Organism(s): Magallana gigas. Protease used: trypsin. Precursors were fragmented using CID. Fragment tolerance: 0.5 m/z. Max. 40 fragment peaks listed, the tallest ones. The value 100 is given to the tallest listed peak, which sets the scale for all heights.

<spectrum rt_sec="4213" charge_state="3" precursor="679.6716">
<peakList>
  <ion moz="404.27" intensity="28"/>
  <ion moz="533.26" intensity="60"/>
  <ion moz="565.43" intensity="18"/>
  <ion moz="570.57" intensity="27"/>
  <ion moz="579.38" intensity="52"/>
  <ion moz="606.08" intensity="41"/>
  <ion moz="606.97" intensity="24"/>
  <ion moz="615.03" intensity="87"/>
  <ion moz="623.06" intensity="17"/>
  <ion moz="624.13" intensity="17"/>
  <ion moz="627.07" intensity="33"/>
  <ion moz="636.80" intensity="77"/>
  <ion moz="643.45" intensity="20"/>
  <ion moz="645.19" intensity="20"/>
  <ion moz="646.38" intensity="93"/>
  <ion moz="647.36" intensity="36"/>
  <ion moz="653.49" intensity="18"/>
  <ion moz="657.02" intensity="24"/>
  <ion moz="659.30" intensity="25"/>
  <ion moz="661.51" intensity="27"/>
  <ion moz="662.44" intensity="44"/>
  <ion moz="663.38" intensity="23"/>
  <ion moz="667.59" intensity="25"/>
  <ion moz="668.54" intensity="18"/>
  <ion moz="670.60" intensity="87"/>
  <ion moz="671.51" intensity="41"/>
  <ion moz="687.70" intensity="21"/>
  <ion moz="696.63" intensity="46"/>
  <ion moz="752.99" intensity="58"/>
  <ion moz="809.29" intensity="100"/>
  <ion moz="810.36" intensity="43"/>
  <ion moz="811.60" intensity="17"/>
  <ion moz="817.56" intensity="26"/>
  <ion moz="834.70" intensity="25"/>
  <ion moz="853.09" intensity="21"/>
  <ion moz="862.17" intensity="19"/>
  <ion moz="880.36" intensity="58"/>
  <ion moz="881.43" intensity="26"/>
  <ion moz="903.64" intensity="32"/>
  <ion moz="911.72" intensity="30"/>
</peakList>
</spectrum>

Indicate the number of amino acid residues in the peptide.
19 amino acid residues.

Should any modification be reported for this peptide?
No, none.

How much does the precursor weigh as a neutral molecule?
Result 2035.993 Da; calc: (m/z − 1.00728) × 3.

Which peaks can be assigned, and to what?
  404.27 y4
  533.26 y5
  646.38 y6
  809.29 y7
  834.70 y15++
  627.07 y17+++
  615.03 b12++
  696.63 b13++
  752.99 b14++
  817.56 b15++
  853.09 b16++
  903.64 b17++
  579.38 y10++ or b11++
  880.36 y8 or b9
  647.36 y6 iso1
  810.36 y7 iso1

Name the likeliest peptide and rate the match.
TGPNKPLDGNYAYIEATGR [0.99]

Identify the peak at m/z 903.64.
m/z 903.64 is due to b17++, that is, the first 17 residues (TGPNKPLDGNYAYIEAT), charge 2+.

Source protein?
Metalloendopeptidase (A0A8W8NQB6), residues 1154 to 1172; the same sequence is also encoded elsewhere (other genes: 1).

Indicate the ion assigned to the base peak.
The ion at m/z 809.29 is y7, corresponding to the last 7 residues (YIEATGR), charge 1+.